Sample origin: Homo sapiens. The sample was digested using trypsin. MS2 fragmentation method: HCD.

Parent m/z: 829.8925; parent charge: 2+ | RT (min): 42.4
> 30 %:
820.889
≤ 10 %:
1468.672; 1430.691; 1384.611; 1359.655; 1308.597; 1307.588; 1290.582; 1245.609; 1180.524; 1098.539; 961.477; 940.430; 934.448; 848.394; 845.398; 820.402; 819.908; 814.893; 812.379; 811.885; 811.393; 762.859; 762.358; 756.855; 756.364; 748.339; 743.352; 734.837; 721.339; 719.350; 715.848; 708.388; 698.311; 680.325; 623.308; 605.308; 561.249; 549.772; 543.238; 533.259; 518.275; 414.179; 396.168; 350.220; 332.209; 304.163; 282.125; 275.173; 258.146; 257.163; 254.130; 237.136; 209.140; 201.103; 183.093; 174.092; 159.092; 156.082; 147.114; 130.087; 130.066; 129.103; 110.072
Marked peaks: 110.072 (Imm-H), 129.103 (y1-H2O), 130.087 (y1-NH3), 147.114 (y1), 159.092 (Imm-W), 201.103 (a1), 257.163 (y2-H2O), 258.146 (y2-NH3), 275.173 (y2), 282.125 (b2-H2O), 396.168 (b3-H2O), 414.179 (b3), 518.275 (y4), 543.238 (b4-H2O), 549.772 (y9++), 561.249 (b4), 605.308 (y5), 623.308 (y10++), 680.325 (y11++), 698.311 (b5), 715.848 (y12++), 719.350 (y6), 811.393 (b6), 820.889 (precursor-H2O++), 848.394 (y7), 940.430 (b7), 961.477 (y8), 1098.539 (y9), 1180.524 (b10-H2O), 1245.609 (y10), 1359.655 (y11), 1384.611 (b11), 1430.691 (y12)
Sequence: [Acetyl]-WANFHLENSGWQK
Estimated probability: 99%
PTMs: acetylation on the N-terminus
Error: +4.0 ppm
Share of listed intensity explained: 68%
Cleavages seen: 11 of 12
Observed mass: 1657.770 Da
Residues the ladder does not order: G10-W11